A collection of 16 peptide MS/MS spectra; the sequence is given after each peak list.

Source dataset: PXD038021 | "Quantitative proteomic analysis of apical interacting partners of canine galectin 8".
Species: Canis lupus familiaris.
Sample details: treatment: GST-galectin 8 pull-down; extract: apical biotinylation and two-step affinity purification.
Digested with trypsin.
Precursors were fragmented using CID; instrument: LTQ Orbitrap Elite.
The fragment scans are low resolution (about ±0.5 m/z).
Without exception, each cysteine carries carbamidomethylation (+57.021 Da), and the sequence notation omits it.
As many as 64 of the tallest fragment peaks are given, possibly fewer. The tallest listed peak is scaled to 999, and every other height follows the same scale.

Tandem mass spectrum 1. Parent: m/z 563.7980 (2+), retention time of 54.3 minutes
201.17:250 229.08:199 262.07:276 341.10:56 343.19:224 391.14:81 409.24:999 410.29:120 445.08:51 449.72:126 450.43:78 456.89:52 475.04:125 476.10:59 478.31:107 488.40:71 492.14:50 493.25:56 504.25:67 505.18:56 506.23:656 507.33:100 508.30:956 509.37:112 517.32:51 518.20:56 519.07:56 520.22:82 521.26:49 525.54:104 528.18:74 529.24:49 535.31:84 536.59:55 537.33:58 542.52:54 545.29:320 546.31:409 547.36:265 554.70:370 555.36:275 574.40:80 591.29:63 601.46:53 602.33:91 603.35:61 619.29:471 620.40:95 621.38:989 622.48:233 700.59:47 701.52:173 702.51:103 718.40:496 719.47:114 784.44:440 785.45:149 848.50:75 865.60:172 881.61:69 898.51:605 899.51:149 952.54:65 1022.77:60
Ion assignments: 409.24 (y3) | 621.38 (y5) | 508.30 (y4) | 506.23 (b4) | 898.51 (y7) | 718.40 (b6) | 619.29 (b5) | 784.44 (y6) | 554.70 (prec-H2O^2) | 262.07 (y2) | 201.17 (a2) | 622.48 (y5 iso1) | 343.19 (b3) | 229.08 (b2) | 865.60 (b7) | 785.45 (y6 iso1) | 899.51 (y7 iso1) | 449.72 (y7^2) | 410.29 (y3 iso1) | 719.47 (b6 iso1) | 509.37 (y4 iso1) | 507.33 (b4 iso1) | 620.40 (b5 iso1) | 602.33 (b5-NH3) | 391.14 (y3-H2O) | 848.50 (b7-NH3) | 952.54 (b8) | 591.29 (a5)
Top hit: DLNYLVFSR (almost certain, 99%)
Modifications: none
Formula: C52H79N13O15
Cleavages seen: 7 of 8
Order taken from the database: D1-L2

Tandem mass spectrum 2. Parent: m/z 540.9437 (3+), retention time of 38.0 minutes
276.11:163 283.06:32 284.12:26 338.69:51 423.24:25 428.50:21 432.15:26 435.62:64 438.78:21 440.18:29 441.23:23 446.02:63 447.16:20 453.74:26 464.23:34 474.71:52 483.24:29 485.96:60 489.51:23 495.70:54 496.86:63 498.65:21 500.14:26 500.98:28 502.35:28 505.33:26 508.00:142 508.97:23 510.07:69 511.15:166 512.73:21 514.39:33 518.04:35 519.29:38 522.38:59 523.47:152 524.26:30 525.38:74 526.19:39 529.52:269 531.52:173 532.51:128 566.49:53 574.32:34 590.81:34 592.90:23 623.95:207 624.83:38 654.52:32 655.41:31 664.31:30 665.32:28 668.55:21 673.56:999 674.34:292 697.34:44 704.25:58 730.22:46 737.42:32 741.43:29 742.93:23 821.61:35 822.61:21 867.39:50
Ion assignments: 673.56 (y12^2 or y6) | 623.95 (y11^2) | 276.11 (b2)
Top hit: FQVDLQCGSSVKPR (almost certain, 99%)
Modifications: only the fixed ones
Formula: C69H113N21O22S
Cleavages seen: 2 of 13
Order taken from the database: F1-Q2, D4-R14

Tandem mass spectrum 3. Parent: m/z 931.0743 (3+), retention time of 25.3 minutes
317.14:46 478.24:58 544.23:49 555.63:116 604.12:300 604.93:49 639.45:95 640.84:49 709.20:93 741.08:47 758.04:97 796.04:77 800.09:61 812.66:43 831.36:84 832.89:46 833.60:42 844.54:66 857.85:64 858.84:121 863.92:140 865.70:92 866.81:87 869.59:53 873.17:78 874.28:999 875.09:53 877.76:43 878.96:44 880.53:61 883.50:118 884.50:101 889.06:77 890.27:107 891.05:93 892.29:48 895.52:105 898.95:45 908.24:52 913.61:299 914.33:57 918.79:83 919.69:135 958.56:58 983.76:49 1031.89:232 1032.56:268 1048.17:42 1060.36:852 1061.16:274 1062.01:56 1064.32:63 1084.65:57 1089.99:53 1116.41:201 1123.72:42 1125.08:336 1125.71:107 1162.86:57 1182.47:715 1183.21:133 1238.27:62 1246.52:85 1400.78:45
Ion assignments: 874.28 (y17-H2O^2 or y17-NH3^2) | 1060.36 (b23^2 or y21^2) | 1182.47 (y23^2) | 604.12 (y11^2) | 1031.89 (b22^2 or y20^2) | 555.63 (y16^3 or y10^2) | 758.04 (b16^2) | 639.45 (y12^2) | 1246.52 (y24^2) | 831.36 (y24^3) | 918.79 (b20^2 or y18^2) | 958.56 (b21-H2O^2) | 478.24 (y8^2) | 544.23 (b6)
Top hit: ADGGQDEGPEATEGAEAPGPPEGEPDRR (highly likely, 90%)
Modifications: none
Formula: C112H171N35O49
Cleavages seen: 6 of 27
Order taken from the database: A1-G4, E7-E16, P18-P20, P21-R28

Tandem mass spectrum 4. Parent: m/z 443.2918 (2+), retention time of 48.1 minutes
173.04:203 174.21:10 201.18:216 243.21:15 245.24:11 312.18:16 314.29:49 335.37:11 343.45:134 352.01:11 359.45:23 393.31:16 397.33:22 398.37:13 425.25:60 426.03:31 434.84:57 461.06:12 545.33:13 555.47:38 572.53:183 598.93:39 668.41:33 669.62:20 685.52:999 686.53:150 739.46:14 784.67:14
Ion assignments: 685.52 (y6) | 201.18 (b2) | 173.04 (a2) | 572.53 (y5) | 686.53 (y6 iso1) | 343.45 (y6^2) | 425.25 (b4-NH3)
Top hit: TVLQLLAK (almost certain, 99%)
Modifications: none
Formula: C41H76N10O11
Cleavages seen: 2 of 7
Order taken from the database: T1-V2, Q4-K8

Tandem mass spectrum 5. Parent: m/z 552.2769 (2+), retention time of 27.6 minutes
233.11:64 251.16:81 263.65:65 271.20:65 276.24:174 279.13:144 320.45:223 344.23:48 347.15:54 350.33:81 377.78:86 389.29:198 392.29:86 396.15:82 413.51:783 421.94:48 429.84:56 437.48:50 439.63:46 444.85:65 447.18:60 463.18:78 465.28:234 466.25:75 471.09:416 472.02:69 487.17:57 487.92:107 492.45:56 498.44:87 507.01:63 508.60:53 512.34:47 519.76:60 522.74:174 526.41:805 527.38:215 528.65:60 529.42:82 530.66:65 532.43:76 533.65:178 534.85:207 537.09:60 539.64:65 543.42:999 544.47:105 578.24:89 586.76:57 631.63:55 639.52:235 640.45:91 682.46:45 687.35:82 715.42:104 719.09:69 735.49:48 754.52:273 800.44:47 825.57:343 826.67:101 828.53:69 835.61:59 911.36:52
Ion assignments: 543.42 (prec-H2O^2) | 526.41 (y4) | 413.51 (y7^2) | 471.09 (y8^2) | 825.57 (y7) | 754.52 (y6) | 639.52 (y5) | 465.28 (b4) | 320.45 (y5^2) | 527.38 (y4 iso1) | 389.29 (y3) | 276.24 (y2) | 279.13 (b2) | 715.42 (b6) | 826.67 (y7 iso1) | 640.45 (y5 iso1) | 578.24 (b5) | 377.78 (y6^2) | 687.35 (a6) | 251.16 (a2) | 350.33 (b3) | 466.25 (b4 iso1) | 828.53 (b7) | 447.18 (b4-H2O) | 800.44 (a7)
Top hit: YDADIHITR (almost certain, 99%)
Modifications: none
Formula: C48H74N14O16
Cleavages seen: 7 of 8
Order taken from the database: T8-R9

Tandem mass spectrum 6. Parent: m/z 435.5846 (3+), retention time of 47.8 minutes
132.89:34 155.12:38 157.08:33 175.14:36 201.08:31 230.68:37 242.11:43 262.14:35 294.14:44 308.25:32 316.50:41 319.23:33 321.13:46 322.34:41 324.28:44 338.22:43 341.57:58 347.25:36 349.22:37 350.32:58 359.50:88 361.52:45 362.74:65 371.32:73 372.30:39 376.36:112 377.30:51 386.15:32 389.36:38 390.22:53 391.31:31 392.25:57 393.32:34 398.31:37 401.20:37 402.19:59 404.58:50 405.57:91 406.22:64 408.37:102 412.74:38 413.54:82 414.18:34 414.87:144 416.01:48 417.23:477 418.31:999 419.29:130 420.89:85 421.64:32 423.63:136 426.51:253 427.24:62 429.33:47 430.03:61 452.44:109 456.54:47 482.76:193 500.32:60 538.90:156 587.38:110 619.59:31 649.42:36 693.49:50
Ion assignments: 418.31 (y6^2) | 482.76 (y7^2) | 538.90 (y8^2) | 587.38 (y4) | 401.20 (y3) | 175.14 (y1)
Top hit: EVLKTM(ox)WLLR (almost certain, 98%)
Modifications: oxidation on M6
Formula: C60H101N15O15S
Cleavages seen: 6 of 9
Order taken from the database: E1-V2, T5-M6

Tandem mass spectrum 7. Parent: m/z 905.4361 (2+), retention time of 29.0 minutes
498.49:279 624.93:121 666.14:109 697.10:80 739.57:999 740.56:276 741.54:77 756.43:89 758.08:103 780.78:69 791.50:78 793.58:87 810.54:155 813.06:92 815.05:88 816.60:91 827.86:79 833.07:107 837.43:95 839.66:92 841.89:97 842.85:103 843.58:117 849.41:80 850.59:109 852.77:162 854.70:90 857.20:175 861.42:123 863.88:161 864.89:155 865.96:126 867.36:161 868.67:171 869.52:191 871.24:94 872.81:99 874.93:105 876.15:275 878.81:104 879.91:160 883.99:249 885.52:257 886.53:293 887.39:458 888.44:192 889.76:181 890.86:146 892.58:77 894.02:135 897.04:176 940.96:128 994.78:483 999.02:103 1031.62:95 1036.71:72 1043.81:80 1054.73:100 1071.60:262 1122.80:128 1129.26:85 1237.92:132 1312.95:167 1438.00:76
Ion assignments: 739.57 (y7) | 994.78 (y10) | 886.53 (b8-NH3) | 498.49 (y4) | 740.56 (y7 iso1) | 1071.60 (b10) | 885.52 (b8-H2O) | 810.54 (y8) | 1237.92 (y12) | 1122.80 (y11) | 816.60 (b7) | 793.58 (y8-NH3) | 1438.00 (y14)
Top hit: ENEEADQSPAPGSPILR (highly likely, 90%)
Modifications: none
Formula: C75H120N22O30
Cleavages seen: 7 of 16
Order taken from the database: E1-E3, E4-A5, S8-P9, P11-S13, P14-R17

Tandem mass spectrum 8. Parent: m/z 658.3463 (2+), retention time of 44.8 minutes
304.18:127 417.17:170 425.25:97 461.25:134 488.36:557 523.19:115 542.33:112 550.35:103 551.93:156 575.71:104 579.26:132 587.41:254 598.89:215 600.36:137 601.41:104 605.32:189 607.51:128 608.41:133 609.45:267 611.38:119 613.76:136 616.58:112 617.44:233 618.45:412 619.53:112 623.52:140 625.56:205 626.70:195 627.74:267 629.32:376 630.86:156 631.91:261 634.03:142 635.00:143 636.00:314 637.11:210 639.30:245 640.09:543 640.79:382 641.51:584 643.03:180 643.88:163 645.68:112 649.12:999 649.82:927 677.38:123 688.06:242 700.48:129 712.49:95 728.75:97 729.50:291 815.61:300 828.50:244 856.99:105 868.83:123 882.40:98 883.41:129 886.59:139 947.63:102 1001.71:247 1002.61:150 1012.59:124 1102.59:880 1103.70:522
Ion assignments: 649.12 (prec-H2O^2) | 1102.59 (y10) | 488.36 (y4) | 1103.70 (y10 iso1) | 815.61 (y7) | 729.50 (b7) | 587.41 (y5) | 1001.71 (y9) | 828.50 (b8) | 417.17 (y3) | 551.93 (y10^2) | 1002.61 (y9 iso1) | 886.59 (y8) | 700.48 (y6) | 304.18 (y2) | 1012.59 (b10) | 712.49 (b7-NH3)
Top hit: NVTDADIVALER (almost certain, 99%)
Modifications: none
Formula: C55H94N16O21
Cleavages seen: 9 of 11
Order taken from the database: N1-V2, E11-R12

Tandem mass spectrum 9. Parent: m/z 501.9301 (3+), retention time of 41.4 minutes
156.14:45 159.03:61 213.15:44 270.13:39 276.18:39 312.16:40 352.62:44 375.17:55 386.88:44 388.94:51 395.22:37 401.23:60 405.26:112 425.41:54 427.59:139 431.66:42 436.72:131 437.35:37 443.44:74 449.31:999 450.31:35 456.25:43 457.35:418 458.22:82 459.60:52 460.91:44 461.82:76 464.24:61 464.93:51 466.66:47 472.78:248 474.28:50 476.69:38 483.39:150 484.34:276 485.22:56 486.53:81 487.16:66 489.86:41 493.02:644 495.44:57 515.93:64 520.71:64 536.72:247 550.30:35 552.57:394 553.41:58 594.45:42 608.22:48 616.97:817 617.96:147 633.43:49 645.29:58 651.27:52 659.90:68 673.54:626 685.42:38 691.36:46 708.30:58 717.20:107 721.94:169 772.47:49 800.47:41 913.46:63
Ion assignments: 449.31 (y11^3) | 616.97 (y10^2) | 673.54 (y11^2) | 552.57 (y9^2) | 427.59 (b8-H2O^2 or b8-NH3^2) | 436.72 (b8^2) | 405.26 (y3) | 717.20 (y12^2) | 159.03 (b2) | 401.23 (b4) | 495.44 (y8^2) | 633.43 (y5) | 276.18 (y2) | 395.22 (y6^2) | 550.30 (b10^2)
Top hit: ASLENSLREVETR (almost certain, 99%)
Modifications: none
Formula: C61H106N20O24
Cleavages seen: 9 of 12
Order taken from the database: S6-L7, E9-V10, T12-R13

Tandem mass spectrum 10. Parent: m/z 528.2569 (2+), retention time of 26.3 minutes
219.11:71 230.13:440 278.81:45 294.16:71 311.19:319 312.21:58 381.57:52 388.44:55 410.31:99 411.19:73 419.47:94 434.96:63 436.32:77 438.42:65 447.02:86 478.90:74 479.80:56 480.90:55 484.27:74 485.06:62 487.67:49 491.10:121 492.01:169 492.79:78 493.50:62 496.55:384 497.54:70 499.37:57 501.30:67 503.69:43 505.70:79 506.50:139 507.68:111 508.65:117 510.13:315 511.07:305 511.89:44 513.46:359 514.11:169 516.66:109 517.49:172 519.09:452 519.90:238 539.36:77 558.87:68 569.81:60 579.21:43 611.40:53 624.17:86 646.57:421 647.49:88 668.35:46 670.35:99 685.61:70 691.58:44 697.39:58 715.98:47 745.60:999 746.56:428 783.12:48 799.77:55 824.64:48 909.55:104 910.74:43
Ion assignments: 745.60 (y6) | 519.09 (prec-H2O^2) | 746.56 (y6 iso1) | 646.57 (y5) | 311.19 (b2) | 517.49 (y4) | 909.55 (b7) | 410.31 (b3) | 647.49 (y5 iso1) | 447.02 (y7^2) | 539.36 (b4) | 499.37 (y4-H2O) | 388.44 (y3) | 668.35 (b5) | 910.74 (b7 iso1)
Top hit: YM(ox)VEELQK (almost certain, 99%)
Modifications: oxidation on M2
Formula: C46H74N10O16S
Cleavages seen: 6 of 7
Order taken from the database: L6-Q7

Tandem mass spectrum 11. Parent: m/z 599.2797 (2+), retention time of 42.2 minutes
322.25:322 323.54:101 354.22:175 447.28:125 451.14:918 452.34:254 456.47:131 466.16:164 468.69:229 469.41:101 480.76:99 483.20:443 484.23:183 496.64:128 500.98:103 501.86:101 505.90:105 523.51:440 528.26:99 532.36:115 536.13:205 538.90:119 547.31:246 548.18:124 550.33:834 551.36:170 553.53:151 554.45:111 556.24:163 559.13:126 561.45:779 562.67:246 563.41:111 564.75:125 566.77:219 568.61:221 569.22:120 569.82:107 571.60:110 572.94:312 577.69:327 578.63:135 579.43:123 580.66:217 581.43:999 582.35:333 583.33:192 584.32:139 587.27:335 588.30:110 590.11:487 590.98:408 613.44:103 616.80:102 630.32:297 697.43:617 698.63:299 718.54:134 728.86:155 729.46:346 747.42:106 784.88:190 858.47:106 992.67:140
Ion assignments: 451.14 (y3) | 550.33 (y4) | 697.43 (y5) | 590.11 (prec-H2O^2) | 483.20 (b4-H2O) | 322.25 (y2) | 698.63 (y5 iso1) | 630.32 (b5-H2O) | 354.22 (b3-H2O) | 551.36 (y4 iso1) | 747.42 (b6) | 858.47 (b7-H2O)
Top hit: ENQEFVEFR (almost certain, 99%)
Modifications: none
Formula: C53H76N14O18
Cleavages seen: 4 of 8
Order taken from the database: E1-E4, F8-R9

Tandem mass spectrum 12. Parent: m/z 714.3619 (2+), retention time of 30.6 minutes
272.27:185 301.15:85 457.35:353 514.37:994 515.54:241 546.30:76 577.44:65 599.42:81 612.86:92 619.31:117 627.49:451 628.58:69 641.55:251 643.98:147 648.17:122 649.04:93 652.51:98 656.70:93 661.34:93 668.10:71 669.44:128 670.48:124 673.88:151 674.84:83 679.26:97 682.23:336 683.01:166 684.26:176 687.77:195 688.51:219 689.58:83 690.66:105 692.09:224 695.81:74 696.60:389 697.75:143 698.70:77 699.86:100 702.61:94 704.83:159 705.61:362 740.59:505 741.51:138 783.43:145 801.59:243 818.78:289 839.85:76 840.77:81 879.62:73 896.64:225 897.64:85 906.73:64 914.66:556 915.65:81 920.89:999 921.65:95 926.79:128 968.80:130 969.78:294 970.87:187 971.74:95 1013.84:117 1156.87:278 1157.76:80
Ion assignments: 514.37 (y5) | 914.66 (b9) | 740.59 (y7) | 627.49 (y6) | 705.61 (prec-H2O^2) | 457.35 (y4) | 801.59 (b8) | 515.54 (y5 iso1) | 896.64 (b9-H2O) | 688.51 (b7) | 272.27 (y2) | 783.43 (b8-H2O) | 741.51 (y7 iso1) | 968.80 (y9) | 679.26 (y13^2) | 897.64 (b9-H2O iso1) | 689.58 (b7 iso1) | 915.65 (b9 iso1) | 628.58 (y6 iso1)
Top hit: ASGEDEVLLGGQPR (almost certain, 99%)
Modifications: none
Formula: C59H98N18O23
Cleavages seen: 7 of 13
Order taken from the database: S2-D5, E6-V7, G11-Q12, P13-R14

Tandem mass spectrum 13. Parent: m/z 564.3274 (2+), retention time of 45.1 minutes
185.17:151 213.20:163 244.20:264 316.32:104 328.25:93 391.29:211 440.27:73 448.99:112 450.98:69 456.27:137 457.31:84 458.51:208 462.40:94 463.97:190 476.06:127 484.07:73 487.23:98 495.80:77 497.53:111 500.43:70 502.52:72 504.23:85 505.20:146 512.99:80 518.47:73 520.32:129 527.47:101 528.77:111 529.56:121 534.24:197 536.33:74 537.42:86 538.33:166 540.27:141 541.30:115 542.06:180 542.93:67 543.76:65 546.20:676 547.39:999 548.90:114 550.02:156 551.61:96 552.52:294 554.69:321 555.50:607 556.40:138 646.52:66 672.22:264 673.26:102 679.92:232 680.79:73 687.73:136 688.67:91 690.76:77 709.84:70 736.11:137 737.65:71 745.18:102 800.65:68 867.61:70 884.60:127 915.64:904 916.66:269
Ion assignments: 915.64 (y8) | 555.50 (prec-H2O^2) | 916.66 (y8 iso1) | 244.20 (y2) | 391.29 (y3) | 458.51 (y8^2) | 213.20 (b2) | 185.17 (a2) | 456.27 (b4) | 884.60 (b8) | 462.40 (y4) | 328.25 (b3) | 737.65 (b7) | 867.61 (b8-NH3)
Top hit: IVDQIPAFPK (almost certain, 99%)
Modifications: none
Formula: C54H86N12O14
Cleavages seen: 6 of 9
Order taken from the database: I1-V2, I5-P6, P9-K10

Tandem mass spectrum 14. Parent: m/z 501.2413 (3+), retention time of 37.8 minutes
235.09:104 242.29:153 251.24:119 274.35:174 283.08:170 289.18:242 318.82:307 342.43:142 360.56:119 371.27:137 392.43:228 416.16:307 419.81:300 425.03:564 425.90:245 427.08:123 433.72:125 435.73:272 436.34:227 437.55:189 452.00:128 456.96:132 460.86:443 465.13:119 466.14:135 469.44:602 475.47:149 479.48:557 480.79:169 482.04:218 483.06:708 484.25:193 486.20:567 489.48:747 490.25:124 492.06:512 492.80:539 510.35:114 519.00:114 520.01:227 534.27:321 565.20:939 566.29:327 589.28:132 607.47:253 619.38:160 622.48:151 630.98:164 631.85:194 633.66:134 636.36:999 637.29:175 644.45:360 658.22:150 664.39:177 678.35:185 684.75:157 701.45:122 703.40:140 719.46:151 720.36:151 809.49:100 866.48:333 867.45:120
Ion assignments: 636.36 (y5) | 565.20 (y4) | 469.44 (b8^2) | 866.48 (b7) | 566.29 (y4 iso1) | 318.82 (y5^2) | 435.73 (y7^2) | 607.47 (b10^2) | 289.18 (y2) | 392.43 (y6^2) | 436.34 (y3) | 664.39 (b11^2) | 637.29 (y5 iso1) | 630.98 (y10^2) | 242.29 (b2) | 719.46 (b6) | 371.27 (b3-H2O) | 433.72 (b7^2) | 867.45 (b7 iso1)
Top hit: IKFNESFAEM(ox)NR (almost certain, 99%)
Modifications: oxidation on M10
Formula: C65H100N18O21S
Cleavages seen: 8 of 11
Order taken from the database: I1-K2, F3-E5

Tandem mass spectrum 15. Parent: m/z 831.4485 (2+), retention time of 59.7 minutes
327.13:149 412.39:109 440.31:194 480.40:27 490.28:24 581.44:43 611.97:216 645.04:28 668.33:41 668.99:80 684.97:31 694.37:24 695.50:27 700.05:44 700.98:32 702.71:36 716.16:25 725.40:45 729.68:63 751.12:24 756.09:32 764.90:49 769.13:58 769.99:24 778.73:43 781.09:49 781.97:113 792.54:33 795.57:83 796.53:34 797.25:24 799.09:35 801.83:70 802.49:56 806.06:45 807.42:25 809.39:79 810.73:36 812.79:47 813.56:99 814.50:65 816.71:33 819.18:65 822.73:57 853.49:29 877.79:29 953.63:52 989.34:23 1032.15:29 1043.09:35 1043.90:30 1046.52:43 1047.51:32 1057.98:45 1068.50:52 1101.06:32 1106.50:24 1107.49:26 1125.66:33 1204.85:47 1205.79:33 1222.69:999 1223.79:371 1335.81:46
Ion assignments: 1222.69 (y11) | 1223.79 (y11 iso1) | 611.97 (y11^2) | 440.31 (b4) | 327.13 (b3) | 781.97 (y14^2) | 412.39 (a4) | 953.63 (y8) | 1068.50 (y9) | 1335.81 (y12) | 581.44 (y4) | 1125.66 (y10) | 792.54 (b8-H2O) | 480.40 (y3) | 1107.49 (y10-H2O) | 694.37 (y5)
Top hit: VLNLPGDTASLTWFK (almost certain, 99%)
Modifications: none
Formula: C78H120N18O22
Cleavages seen: 9 of 14
Order taken from the database: L2-N3, T8-S10, W13-K15

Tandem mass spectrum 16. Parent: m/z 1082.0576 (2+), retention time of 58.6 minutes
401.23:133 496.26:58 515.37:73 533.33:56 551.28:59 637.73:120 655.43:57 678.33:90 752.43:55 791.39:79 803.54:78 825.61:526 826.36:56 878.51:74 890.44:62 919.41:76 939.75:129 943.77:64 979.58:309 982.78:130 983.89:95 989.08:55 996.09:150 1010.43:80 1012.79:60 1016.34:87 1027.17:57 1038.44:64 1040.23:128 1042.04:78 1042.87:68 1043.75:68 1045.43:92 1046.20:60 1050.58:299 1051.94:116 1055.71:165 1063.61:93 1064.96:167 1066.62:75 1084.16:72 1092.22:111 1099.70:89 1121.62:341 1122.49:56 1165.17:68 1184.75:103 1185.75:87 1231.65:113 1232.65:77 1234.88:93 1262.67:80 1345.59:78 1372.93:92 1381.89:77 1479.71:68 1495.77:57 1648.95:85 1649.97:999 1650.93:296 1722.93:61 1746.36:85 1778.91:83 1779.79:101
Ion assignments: 1649.97 (y15) | 825.61 (y15^2) | 1121.62 (y10) | 979.58 (y8) | 1050.58 (y9) | 1650.93 (y15 iso1) | 401.23 (y3) | 939.75 (y17^2) | 1184.75 (b12) | 1779.79 (y16 iso1) | 1234.88 (y11) | 1372.93 (b14) | 678.33 (y5) | 1185.75 (b12 iso1) | 1648.95 (b16) | 1778.91 (y16) | 791.39 (y6) | 1381.89 (y12) | 878.51 (y7) | 515.37 (y4) | 496.26 (b5-H2O) | 1495.77 (y13) | 1122.49 (y10 iso1) | 989.08 (y18^2)
Top hit: VSVVEPGNFIAATSLYNPER (almost certain, 99%)
Modifications: none
Formula: C97H151N25O31
Cleavages seen: 15 of 19
Order taken from the database: V1-S2, P6-G7, P18-R20